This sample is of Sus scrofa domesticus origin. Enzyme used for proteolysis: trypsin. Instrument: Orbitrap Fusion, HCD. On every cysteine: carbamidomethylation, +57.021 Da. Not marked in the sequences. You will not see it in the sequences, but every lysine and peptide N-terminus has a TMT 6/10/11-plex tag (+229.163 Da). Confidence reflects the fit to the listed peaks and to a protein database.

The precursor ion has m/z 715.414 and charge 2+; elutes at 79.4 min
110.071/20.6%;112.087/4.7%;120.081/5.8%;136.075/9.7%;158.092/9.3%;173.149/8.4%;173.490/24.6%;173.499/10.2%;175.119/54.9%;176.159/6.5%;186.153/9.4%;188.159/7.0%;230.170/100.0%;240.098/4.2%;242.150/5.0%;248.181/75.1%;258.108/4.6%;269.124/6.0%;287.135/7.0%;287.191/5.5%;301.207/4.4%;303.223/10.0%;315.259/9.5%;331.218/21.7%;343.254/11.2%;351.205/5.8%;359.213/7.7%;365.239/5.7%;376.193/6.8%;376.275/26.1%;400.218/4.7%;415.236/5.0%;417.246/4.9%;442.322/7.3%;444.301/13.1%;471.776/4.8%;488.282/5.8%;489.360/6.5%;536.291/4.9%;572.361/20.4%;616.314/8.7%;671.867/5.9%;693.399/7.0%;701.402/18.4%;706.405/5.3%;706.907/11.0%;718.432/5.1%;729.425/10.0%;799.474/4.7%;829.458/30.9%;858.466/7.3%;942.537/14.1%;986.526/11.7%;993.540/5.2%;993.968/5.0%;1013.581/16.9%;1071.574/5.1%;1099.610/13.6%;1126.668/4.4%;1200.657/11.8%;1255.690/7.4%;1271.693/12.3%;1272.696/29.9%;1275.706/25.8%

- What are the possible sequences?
  TLQEQLALER
ID confidence: confident

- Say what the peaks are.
  Imm-R-NH3 = 112.087, y1-NH3 = 158.092, y1 = 175.119, cleaved tag = 230.170, y2-NH3 = 287.135, a1 = 303.223, b1 = 331.218, y3-NH3 = 400.218, y3 = 417.246, b2 = 444.301, y4 = 488.282, b3 = 572.361, b4 = 701.402, p-H2O++ = 706.405, y6 = 729.425, b5 = 829.458, y7 = 858.466, b6 = 942.537, y8 = 986.526, b7 = 1013.581, y9 = 1099.610, b8 = 1126.668

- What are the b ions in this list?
  b1, b2, b3, b4, b5, b6, b7 and b8.

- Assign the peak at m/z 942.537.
  The peak at m/z 942.537 is assigned to b6, which represents the first 6 residues (TLQEQL), charge 1+.

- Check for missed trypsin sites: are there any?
  None.

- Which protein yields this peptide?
  LIM domain 7 (LMO7, A0A8D1NKD2), residues 1281 to 1290 (not unique: other genes encoding it, 17).